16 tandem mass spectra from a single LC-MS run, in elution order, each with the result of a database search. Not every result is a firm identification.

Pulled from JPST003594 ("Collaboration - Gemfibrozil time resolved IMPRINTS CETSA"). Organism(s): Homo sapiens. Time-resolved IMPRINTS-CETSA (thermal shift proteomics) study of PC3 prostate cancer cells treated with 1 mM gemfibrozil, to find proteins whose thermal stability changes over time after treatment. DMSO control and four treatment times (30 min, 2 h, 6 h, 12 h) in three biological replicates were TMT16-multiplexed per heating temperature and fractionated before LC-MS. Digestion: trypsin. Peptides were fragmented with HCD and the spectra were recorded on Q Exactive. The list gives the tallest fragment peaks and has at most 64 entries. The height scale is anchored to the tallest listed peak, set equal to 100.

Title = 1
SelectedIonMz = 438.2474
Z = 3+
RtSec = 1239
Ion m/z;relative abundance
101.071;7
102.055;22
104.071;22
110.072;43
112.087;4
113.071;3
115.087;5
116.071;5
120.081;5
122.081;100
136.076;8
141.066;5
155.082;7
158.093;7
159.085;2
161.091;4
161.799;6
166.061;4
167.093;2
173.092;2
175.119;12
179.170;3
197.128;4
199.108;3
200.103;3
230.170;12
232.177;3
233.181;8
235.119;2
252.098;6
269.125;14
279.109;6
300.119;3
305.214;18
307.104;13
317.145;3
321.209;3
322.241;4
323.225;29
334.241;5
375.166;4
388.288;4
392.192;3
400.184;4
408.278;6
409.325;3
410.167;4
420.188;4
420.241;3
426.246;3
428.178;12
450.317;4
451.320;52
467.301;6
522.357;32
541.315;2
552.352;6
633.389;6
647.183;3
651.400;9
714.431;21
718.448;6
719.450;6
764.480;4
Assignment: unassigned
Neutral mass: 1311.720 Da

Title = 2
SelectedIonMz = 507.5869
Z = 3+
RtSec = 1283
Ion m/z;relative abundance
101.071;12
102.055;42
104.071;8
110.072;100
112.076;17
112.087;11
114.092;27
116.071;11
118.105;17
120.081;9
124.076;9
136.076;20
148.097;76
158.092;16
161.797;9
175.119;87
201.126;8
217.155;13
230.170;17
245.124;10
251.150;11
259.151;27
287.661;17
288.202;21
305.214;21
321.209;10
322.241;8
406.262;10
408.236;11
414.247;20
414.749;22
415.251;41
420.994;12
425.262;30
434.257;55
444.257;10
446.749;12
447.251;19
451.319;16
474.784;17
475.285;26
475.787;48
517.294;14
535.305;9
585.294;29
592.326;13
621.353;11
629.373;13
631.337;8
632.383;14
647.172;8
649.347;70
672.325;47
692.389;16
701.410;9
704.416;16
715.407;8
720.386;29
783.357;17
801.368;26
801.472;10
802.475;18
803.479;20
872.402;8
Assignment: (+304.21)-ETGGAESC(+57.02)HIR (prob. 0.99)
Modified residues: a TMTpro tag on the N-terminus and carbamidomethylation on C8
Elemental formula: C55[13C]7H102N18[15N]2O22S
Source protein: Pentraxin-related protein PTX3 (PTX3, P26022)
Neutral mass: 1519.739 Da
Residues whose order the peaks leave open: none
Explained peaks:
ion	m/z
E immonium	102.055
H immonium	110.072
R-NH3 immonium	112.087
y1-NH3	158.092
y1	175.119
HI internal	251.150
y2	288.202
cleaved tag	305.214
a1	406.262
y3-NH3	408.236
y3	425.262
b1	434.257
b2-H2O	517.294
b2	535.305
y4	585.294
b3	592.326
a4	621.353
b4-H2O	631.337
b4	649.347
y5	672.325
a5	692.389
b5	720.386
y6-H2O	783.357
y6	801.368
y7	872.402

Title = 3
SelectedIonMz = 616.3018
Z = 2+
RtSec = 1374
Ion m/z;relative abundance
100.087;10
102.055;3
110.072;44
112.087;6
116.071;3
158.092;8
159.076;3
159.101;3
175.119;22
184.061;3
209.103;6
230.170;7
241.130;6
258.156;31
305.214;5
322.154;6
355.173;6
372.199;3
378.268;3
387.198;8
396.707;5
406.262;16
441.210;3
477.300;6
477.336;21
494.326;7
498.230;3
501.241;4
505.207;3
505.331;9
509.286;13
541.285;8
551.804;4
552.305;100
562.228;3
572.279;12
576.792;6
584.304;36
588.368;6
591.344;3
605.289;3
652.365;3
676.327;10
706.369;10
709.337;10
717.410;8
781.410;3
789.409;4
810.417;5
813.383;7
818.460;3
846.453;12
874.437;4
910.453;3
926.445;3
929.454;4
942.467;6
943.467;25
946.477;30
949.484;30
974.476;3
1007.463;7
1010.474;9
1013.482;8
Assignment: (+304.21)-TVM(+15.99)EEM(+15.99)R (prob. 0.90)
Modified residues: a TMTpro tag on the N-terminus, oxidation on M3 and oxidation on M6
Elemental formula: C43[13C]7H87N11[15N]2O18S2
Source protein: Cysteine--tRNA ligase, cytoplasmic (CARS1, P49589)
Neutral mass: 1230.589 Da
Residues whose order the peaks leave open: none
Explained peaks:
ion	m/z
E immonium	102.055
R-NH3 immonium	112.087
y1-NH3	158.092
y1	175.119
y2-CH4SO	258.156
cleaved tag	305.214
y2	322.154
a1	378.268
y3-CH4SO	387.198
b1	406.262
a2	477.336
b2	505.331
y4-H2O	562.228
prec-CH4SO++	584.304
b3-CH4SO	588.368
b3	652.365
b4-CH4SO	717.410
b4	781.410
b5-CH4SO	846.453
b5	910.453

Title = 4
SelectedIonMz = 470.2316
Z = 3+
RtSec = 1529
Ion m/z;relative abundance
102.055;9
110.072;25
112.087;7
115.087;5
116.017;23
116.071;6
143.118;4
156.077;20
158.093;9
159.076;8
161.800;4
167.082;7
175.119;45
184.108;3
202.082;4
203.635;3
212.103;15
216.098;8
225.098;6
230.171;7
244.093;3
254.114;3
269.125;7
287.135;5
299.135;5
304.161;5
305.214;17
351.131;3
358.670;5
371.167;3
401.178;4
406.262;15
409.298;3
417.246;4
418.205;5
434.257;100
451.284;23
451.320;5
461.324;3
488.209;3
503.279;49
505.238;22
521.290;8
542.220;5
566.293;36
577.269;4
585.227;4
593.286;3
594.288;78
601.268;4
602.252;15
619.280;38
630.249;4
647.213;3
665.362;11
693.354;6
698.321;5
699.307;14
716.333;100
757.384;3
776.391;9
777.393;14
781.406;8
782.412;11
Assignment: (+304.21)-EC(+57.02)VPNSNER (prob. 0.99)
Modified residues: a TMTpro tag on the N-terminus and carbamidomethylation on C2
Elemental formula: C50[13C]7H94N16[15N]2O21S
Source protein: Serotransferrin (TF, Q29443)
Neutral mass: 1407.673 Da
Residues whose order the peaks leave open: none
Explained peaks:
ion	m/z
E immonium	102.055
R-NH3 immonium	112.087
y1-NH3	158.093
y1	175.119
PN-CO internal	184.108
NS internal	202.082
PN internal	212.103
NE-CO internal	216.098
NE internal	244.093
y2-NH3	287.135
PNS internal	299.135
y2	304.161
cleaved tag	305.214
y6++	358.670
y3-NH3	401.178
a1	406.262
y3	418.205
b1	434.257
y4-NH3	488.209
y4	505.238
PNSNE internal	542.220
a2	566.293
b2	594.288
y5-H2O	601.268
y5-NH3	602.252
y5	619.280
a3	665.362
b3	693.354
y6-H2O	698.321
y6-NH3	699.307
y6	716.333

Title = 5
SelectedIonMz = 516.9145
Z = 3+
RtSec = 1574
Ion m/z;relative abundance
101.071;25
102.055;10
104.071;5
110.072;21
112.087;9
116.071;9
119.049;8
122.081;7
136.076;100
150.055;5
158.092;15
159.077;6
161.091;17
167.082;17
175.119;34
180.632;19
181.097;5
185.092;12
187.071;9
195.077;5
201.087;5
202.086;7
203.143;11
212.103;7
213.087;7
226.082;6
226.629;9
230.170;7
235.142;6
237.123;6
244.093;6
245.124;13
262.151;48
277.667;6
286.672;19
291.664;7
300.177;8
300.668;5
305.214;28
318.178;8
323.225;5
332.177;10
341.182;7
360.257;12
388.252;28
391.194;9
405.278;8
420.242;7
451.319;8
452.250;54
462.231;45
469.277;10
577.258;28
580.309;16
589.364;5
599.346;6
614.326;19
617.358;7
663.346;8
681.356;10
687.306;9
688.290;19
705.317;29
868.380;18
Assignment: (+304.21)-M(+15.99)QTYQDAESR (prob. 0.99)
Modified residues: a TMTpro tag on the N-terminus and oxidation on M1
Elemental formula: C57[13C]7H102N16[15N]2O24S
Source protein: 5'-nucleotidase domain-containing protein 2 (NT5DC2, Q9H857)
Neutral mass: 1547.722 Da
Residues whose order the peaks leave open: none
Explained peaks:
ion	m/z
Q immonium	101.071
E immonium	102.055
R-NH3 immonium	112.087
Y immonium	136.076
y1-NH3	158.092
DA-CO internal	159.077
y1	175.119
DA internal	187.071
AE internal	201.087
QD internal	244.093
y2-NH3	245.124
y2	262.151
cleaved tag	305.214
y3	391.194
b1	452.250
y4	462.231
y5	577.258
b2	580.309
b3-CH4SO	617.358
b3-H2O	663.346
b3	681.356
y6-H2O	687.306
y6-NH3	688.290
y6	705.317
y7	868.380

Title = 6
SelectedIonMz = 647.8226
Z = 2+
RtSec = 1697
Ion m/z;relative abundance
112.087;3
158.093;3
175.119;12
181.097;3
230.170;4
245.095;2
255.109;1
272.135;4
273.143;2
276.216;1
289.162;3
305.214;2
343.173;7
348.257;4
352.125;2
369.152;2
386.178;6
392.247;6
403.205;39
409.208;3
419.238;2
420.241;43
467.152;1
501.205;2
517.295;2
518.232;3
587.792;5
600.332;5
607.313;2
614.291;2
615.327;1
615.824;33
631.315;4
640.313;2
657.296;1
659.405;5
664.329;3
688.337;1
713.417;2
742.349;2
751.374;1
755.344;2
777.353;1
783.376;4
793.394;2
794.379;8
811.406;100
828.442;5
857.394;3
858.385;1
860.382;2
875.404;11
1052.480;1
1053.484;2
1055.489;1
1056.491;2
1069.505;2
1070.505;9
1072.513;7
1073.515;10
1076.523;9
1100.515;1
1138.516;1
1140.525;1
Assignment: (+304.21)-DPM(+15.99)IDNNR (prob. 0.99)
Modified residues: a TMTpro tag on the N-terminus and oxidation on M3
Elemental formula: C46[13C]7H88N14[15N]2O19S
Source protein: Protein arginine N-methyltransferase 5 (PRMT5, O14744)
Neutral mass: 1293.631 Da
Residues whose order the peaks leave open: none
Explained peaks:
ion	m/z
R-NH3 immonium	112.087
y1-NH3	158.093
y1	175.119
y2-NH3	272.135
y2	289.162
cleaved tag	305.214
y3-NH3	386.178
a1	392.247
y3	403.205
b1	420.241
y4-NH3	501.205
b2	517.295
y4	518.232
b3-CH4SO	600.332
y5-NH3	614.291
prec-CH4SO++	615.824
y5	631.315
b3	664.329
b4-CH4SO	713.417
y7-CH4SO	811.406
b5-CH4SO	828.442
y7-H2O	857.394
y7-NH3	858.385
y7	875.404

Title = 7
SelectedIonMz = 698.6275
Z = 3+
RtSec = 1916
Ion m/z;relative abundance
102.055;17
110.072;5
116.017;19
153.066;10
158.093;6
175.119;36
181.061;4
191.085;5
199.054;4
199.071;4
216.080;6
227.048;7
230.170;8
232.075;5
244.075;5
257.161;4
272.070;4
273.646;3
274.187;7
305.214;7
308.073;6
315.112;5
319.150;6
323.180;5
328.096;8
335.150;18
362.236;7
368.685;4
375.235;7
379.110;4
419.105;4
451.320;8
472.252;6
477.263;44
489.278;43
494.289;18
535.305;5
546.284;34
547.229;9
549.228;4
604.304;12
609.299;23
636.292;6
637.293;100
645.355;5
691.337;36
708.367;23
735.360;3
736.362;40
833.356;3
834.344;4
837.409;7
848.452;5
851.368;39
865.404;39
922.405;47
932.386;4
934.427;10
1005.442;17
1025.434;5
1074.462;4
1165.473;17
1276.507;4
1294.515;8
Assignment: (+304.21)-GDC(+57.02)VEC(+57.02)M(+15.99)AC(+57.02)SDNTVR (prob. 0.99)
Modified residues: a TMTpro tag on the N-terminus, carbamidomethylation on C3, carbamidomethylation on C6, oxidation on M7 and carbamidomethylation on C9
Elemental formula: C73[13C]7H133N23[15N]2O32S4
Source protein: Mannose-6-phosphate isomerase (MPI, P34949)
Neutral mass: 2092.861 Da
Residues whose order the peaks leave open: none
Explained peaks:
ion	m/z
E immonium	102.055
y1-NH3	158.093
y1	175.119
AC(+57.02) internal	232.075
y2-NH3	257.161
y2	274.187
cleaved tag	305.214
C(+57.02)M(+15.99) internal	308.073
b1	362.236
y3	375.235
C(+57.02)M(+15.99)A internal	379.110
y4-NH3	472.252
b2	477.263
y4	489.278
y5	604.304
a3	609.299
b3	637.293
y6	691.337
a4	708.367
b4	736.362
y7-H2O	833.356
y7-NH3	834.344
a5	837.409
y7	851.368
b5	865.404
y8	922.405
y9-CH4SO	1005.442
b6	1025.434
y10-CH4SO	1165.473
y11-CH4SO	1294.515

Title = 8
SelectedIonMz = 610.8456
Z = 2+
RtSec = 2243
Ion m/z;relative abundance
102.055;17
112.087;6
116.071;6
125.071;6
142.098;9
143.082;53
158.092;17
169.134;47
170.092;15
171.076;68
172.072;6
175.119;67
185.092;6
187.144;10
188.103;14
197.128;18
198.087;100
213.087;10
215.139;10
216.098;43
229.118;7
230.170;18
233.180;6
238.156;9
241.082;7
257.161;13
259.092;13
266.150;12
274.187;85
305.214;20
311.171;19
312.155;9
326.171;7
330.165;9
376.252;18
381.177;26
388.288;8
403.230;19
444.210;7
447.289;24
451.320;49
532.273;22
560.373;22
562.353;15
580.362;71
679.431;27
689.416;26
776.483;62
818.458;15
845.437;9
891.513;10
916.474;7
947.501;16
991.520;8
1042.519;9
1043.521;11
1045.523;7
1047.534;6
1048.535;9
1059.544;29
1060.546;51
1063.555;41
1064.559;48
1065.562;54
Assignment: (+304.21)-AALEEEVR (prob. 0.98)
Modified residues: a TMTpro tag on the N-terminus
Elemental formula: C46[13C]7H90N12[15N]2O18
Source protein: Signal-induced proliferation-associated protein 1 (SIPA1, Q96FS4)
Neutral mass: 1219.677 Da
Residues whose order the peaks leave open: none
Explained peaks:
ion	m/z
E immonium	102.055
R-NH3 immonium	112.087
y1-NH3	158.092
y1	175.119
y2-NH3	257.161
y2	274.187
cleaved tag	305.214
b1	376.252
y3	403.230
b2	447.289
y4	532.273
b3	560.373
b4	689.416
b5	818.458
y7	845.437
b6	947.501

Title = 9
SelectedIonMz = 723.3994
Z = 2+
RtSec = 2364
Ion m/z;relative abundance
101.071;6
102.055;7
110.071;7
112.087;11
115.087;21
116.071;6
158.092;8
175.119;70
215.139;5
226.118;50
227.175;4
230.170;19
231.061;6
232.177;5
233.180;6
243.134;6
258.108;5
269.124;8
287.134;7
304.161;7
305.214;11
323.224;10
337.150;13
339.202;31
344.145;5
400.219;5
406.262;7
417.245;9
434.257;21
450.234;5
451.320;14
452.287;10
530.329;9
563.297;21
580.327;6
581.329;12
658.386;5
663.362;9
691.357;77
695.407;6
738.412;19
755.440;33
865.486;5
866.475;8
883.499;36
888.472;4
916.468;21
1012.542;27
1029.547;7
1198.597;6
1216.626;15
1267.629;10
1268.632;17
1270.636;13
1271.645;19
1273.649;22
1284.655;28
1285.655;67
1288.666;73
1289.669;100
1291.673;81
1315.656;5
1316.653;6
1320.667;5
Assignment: (+304.21)-EEQPQLLER (prob. 0.99)
Modified residues: a TMTpro tag on the N-terminus
Elemental formula: C56[13C]7H105N15[15N]2O21
Source protein: Glutamate-rich protein 5 (ERICH5, Q6P6B1)
Neutral mass: 1444.784 Da
Residues whose order the peaks leave open: none
Explained peaks:
ion	m/z
Q immonium	101.071
E immonium	102.055
R-NH3 immonium	112.087
y1-NH3	158.092
y1	175.119
y2-NH3	287.134
y2	304.161
cleaved tag	305.214
PQL internal	339.202
y3-NH3	400.219
a1	406.262
y3	417.245
b1	434.257
PQLL internal	452.287
y4	530.329
b2	563.297
PQLLE internal	581.329
y5	658.386
a3	663.362
b3	691.357
y6-NH3	738.412
y6	755.440
y7-H2O	865.486
y7-NH3	866.475
y7	883.499
a5	888.472
b5	916.468
y8	1012.542
b6	1029.547

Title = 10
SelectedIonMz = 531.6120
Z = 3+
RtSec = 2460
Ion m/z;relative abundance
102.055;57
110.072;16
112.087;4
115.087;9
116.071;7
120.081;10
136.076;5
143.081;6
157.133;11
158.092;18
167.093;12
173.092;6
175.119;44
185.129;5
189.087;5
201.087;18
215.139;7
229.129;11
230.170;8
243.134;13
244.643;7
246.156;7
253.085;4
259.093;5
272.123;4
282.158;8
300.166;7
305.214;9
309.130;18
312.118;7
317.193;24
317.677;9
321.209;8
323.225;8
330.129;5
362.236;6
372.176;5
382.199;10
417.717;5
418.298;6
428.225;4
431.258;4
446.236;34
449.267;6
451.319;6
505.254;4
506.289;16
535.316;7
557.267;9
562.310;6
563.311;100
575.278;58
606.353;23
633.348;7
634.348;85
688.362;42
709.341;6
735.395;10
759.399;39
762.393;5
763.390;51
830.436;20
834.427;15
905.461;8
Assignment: (+304.21)-GSGGAEAALEEAAR (prob. 0.99)
Modified residues: a TMTpro tag on the N-terminus
Elemental formula: C59[13C]7H110N18[15N]2O25
Source protein: Metallo-beta-lactamase domain-containing protein 1 (MBLAC1, A4D2B0)
Neutral mass: 1591.814 Da
Residues whose order the peaks leave open: none
Explained peaks:
ion	m/z
E immonium	102.055
R-NH3 immonium	112.087
AA-CO internal	115.087
AA internal	143.081
AL-CO internal	157.133
y1-NH3	158.092
AE-CO internal	173.092
y1	175.119
AL internal	185.129
AE internal	201.087
LE-CO internal	215.139
y2-NH3	229.129
LE internal	243.134
y2	246.156
EE internal	259.093
AEA internal	272.123
y3-NH3	300.166
cleaved tag	305.214
EEA-H2O internal	312.118
y3	317.193
EEA internal	330.129
b1	362.236
LEE internal	372.176
y4-H2O	428.225
b2-H2O	431.258
y4	446.236
b2	449.267
b3	506.289
a4	535.316
y5-H2O	557.267
b4	563.311
y5	575.278
a5	606.353
b5	634.348
y6	688.362
a6	735.395
y7	759.399
b6	763.390
y8	830.436
b7	834.427
b8	905.461

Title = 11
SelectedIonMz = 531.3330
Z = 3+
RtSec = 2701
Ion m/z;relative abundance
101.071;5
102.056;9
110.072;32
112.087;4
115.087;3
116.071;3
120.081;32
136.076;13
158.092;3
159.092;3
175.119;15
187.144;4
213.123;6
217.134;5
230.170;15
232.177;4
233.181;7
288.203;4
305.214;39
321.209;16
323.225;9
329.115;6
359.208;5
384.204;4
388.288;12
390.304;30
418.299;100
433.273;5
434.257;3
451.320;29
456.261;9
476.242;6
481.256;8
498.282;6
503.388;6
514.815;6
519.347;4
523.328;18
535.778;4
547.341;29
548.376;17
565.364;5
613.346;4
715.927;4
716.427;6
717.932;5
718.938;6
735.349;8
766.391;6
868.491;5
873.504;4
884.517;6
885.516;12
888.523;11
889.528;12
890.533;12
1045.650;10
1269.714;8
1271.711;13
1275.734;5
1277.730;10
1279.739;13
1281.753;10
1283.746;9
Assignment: (+304.21)-LEPPFRPK(+304.21) (prob. 0.98)
Modified residues: a TMTpro tag on the N-terminus and a TMTpro tag on K8
Elemental formula: C63[13C]14H124N14[15N]4O17
Source protein: Protein kinase C delta type (PRKCD, Q05655)
Neutral mass: 1590.977 Da
Residues whose order the peaks leave open: P3-F5
Explained peaks:
ion	m/z
E immonium	102.056
R-NH3 immonium	112.087
F immonium	120.081
cleaved tag	305.214
a1	390.304
b1	418.299
y1	451.320
PPFR internal	498.282
y6-NH3++	514.815
a2	519.347
y6++	523.328
b2	547.341
y2	548.376
b5	888.523
b5 M+1	889.528
b5 M+2	890.533
y6	1045.650

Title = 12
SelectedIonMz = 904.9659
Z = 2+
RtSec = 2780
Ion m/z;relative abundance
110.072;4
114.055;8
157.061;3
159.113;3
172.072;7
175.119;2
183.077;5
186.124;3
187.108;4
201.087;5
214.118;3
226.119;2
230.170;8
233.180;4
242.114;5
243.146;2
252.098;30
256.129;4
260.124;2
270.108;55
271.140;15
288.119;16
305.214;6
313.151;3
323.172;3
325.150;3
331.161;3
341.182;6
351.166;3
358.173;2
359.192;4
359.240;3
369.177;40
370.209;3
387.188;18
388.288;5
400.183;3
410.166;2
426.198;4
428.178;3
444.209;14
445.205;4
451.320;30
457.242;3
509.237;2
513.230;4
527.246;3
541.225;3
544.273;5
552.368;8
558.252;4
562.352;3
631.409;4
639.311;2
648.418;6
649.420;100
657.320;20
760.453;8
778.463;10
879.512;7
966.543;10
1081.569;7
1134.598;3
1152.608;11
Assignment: (+42.01)-ASSVGNVADSTEPTK(+304.21) (prob. 0.99)
Modified residues: acetylation on the N-terminus and a TMTpro tag on K15
Elemental formula: C69[13C]7H126N18[15N]2O30
Source protein: UDP-N-acetylglucosamine--peptide N-acetylglucosaminyltransferase 110 kDa subunit (OGT, O15294)
Neutral mass: 1807.917 Da
Residues whose order the peaks leave open: none
Explained peaks:
ion	m/z
b1	114.055
SV-CO internal	159.113
GN internal	172.072
b2-H2O	183.077
NV-CO internal	186.124
SV internal	187.108
b2	201.087
NV internal	214.118
a3	260.124
b3-H2O	270.108
VGN internal	271.140
b3	288.119
cleaved tag	305.214
SSVG internal	331.161
SVGN internal	358.173
a4	359.192
b4-H2O	369.177
VGNV internal	370.209
b4	387.188
NVAD internal	400.183
b5-H2O	426.198
b5	444.209
y1	451.320
b6-NH3	541.225
y2	552.368
b6	558.252
y3-H2O	631.409
b7-H2O	639.311
y3	649.420
b7	657.320
y4-H2O	760.453
y4	778.463
y5	879.512
y6	966.543
y7	1081.569
y8-H2O	1134.598
y8	1152.608

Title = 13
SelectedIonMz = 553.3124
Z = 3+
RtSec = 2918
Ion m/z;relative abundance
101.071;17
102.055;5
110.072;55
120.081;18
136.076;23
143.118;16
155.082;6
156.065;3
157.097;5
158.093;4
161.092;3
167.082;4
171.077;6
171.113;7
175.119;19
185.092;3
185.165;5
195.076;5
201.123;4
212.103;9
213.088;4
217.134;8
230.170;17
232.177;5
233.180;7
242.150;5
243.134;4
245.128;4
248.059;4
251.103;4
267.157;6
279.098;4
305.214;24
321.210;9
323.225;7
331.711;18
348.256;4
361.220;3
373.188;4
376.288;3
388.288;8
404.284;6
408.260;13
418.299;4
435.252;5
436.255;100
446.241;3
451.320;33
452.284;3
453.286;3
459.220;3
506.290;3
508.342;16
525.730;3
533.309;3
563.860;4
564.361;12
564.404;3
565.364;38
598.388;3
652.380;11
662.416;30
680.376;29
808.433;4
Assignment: (+304.21)-MPFQTSPGGK(+304.21) (prob. 0.99)
Modified residues: a TMTpro tag on the N-terminus and a TMTpro tag on K10
Elemental formula: C62[13C]14H122N14[15N]4O20S
Source protein: Methyl-CpG-binding protein 2 (MECP2, P51608)
Neutral mass: 1656.915 Da
Residues whose order the peaks leave open: T5-S6
Explained peaks:
ion	m/z
Q immonium	101.071
F immonium	120.081
PG internal	155.082
SP-CO internal	157.097
SP-H2O internal	167.082
SP internal	185.092
PGG internal	212.103
PF-CO internal	217.134
PF internal	245.128
cleaved tag	305.214
y4++	331.711
PFQ internal	373.188
a1	408.260
b1	436.255
y1	451.320
y2	508.342
b2	533.309
y3	565.364
a3	652.380
y4	662.416
b3	680.376
b4	808.433

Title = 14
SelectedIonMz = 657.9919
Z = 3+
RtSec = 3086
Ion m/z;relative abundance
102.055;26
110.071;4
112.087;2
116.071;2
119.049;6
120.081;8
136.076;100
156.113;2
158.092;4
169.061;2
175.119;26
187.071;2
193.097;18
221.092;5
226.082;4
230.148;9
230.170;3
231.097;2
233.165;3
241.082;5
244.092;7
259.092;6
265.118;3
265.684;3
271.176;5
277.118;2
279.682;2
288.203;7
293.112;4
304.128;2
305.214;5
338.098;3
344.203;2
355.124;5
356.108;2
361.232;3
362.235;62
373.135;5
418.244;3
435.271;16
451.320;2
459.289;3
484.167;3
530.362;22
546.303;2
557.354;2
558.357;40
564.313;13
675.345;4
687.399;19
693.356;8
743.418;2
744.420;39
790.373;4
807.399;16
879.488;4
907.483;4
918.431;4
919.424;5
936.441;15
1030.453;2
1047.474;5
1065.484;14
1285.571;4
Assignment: (+304.21)-GPVEGYEENEEFLR (prob. 0.99)
Modified residues: a TMTpro tag on the N-terminus
Elemental formula: C81[13C]7H131N19[15N]2O30
Source protein: Multifunctional methyltransferase subunit TRM112-like protein (TRMT112, Q9UI30)
Neutral mass: 1970.954 Da
Residues whose order the peaks leave open: none
Explained peaks:
ion	m/z
E immonium	102.055
R-NH3 immonium	112.087
F immonium	120.081
Y immonium	136.076
y1-NH3	158.092
EG-H2O internal	169.061
y1	175.119
EG internal	187.071
GY-CO internal	193.097
GY internal	221.092
EN-H2O internal	226.082
EE-CO internal	231.097
EE-H2O internal	241.082
EN internal	244.092
EE internal	259.092
YE-CO internal	265.118
y2-NH3	271.176
EF internal	277.118
y2	288.203
YE internal	293.112
cleaved tag	305.214
EEN-H2O internal	355.124
b1	362.235
EEN internal	373.135
y3-NH3	418.244
y3	435.271
b2	459.289
a3	530.362
y4-H2O	546.303
b3	558.357
y4	564.313
y5-H2O	675.345
b4	687.399
y5	693.356
b5	744.420
y6-NH3	790.373
y6	807.399
a6	879.488
b6	907.483
y7-H2O	918.431
y7	936.441
y8-H2O	1047.474
y8	1065.484
y10	1285.571

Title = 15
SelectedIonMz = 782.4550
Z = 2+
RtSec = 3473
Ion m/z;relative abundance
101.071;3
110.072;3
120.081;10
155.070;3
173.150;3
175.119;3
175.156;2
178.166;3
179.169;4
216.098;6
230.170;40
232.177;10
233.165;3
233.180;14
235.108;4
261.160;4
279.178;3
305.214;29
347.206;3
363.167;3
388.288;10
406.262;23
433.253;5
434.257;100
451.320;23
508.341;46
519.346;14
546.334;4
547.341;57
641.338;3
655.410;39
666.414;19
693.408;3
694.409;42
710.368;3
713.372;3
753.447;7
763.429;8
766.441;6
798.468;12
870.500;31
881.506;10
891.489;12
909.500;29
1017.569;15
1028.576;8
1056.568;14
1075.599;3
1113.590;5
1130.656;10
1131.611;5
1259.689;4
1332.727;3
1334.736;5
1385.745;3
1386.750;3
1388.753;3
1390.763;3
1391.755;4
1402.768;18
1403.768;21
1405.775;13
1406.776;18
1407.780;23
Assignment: (+304.21)-ELFSQFGK(+304.21) (prob. 0.99)
Modified residues: a TMTpro tag on the N-terminus and a TMTpro tag on K8
Elemental formula: C61[13C]14H116N12[15N]4O19
Source protein: Polyadenylate-binding protein 4 (PABPC4, Q13310)
Neutral mass: 1562.895 Da
Residues whose order the peaks leave open: S4-Q5
Explained peaks:
ion	m/z
Q immonium	101.071
F immonium	120.081
SQ internal	216.098
LF-CO internal	233.165
FS internal	235.108
LF internal	261.160
cleaved tag	305.214
FSQ internal	363.167
a1	406.262
b1	434.257
y1	451.320
y2	508.341
a2	519.346
b2	547.341
y3	655.410
a3	666.414
b3	694.409
b4-H2O	763.429
y4-NH3	766.441
y5	870.500
a5	881.506
b5-H2O	891.489
b5	909.500
y6	1017.569
a6	1028.576
b6	1056.568
b7	1113.590
y7	1130.656

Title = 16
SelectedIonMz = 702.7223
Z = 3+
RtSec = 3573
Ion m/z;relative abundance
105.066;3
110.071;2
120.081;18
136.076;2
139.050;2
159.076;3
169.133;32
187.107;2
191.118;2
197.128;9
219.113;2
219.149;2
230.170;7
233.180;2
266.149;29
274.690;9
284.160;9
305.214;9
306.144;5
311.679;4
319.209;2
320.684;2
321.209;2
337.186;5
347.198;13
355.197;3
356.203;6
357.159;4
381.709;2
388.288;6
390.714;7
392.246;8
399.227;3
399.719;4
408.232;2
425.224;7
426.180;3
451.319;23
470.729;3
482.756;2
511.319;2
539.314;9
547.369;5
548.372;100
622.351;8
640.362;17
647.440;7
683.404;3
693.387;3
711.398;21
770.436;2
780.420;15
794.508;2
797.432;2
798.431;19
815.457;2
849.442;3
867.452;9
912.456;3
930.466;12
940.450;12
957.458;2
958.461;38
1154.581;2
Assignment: (+304.21)-SFTASC(+57.02)PVSAFVPK(+304.21) (prob. 0.99)
Modified residues: a TMTpro tag on the N-terminus, carbamidomethylation on C6 and a TMTpro tag on K14
Elemental formula: C84[13C]14H154N18[15N]4O26S
Source protein: Oxaloacetate tautomerase FAHD1, mitochondrial (FAHD1, Q6P587)
Neutral mass: 2105.145 Da
Residues whose order the peaks leave open: P7-V8, S9-A10
Explained peaks:
ion	m/z
F immonium	120.081
AS internal	159.076
PV-CO internal	169.133
VS internal	187.107
AF-CO internal	191.118
PV internal	197.128
AF internal	219.113
PVS-H2O internal	266.149
y2++	274.690
PVS internal	284.160
cleaved tag	305.214
SAF internal	306.144
PVSA internal	355.197
C(+57.02)PV internal	357.159
b1	392.246
y1	451.319
a2	511.319
b2	539.314
y2	548.372
b3-H2O	622.351
b3	640.362
y3	647.440
a4	683.404
b4-H2O	693.387
b4	711.398
a5	770.436
b5-H2O	780.420
y4	794.508
b5	798.431
y13-NH3++	849.442
a6	930.466
b6-H2O	940.450
b6	958.461
b8	1154.581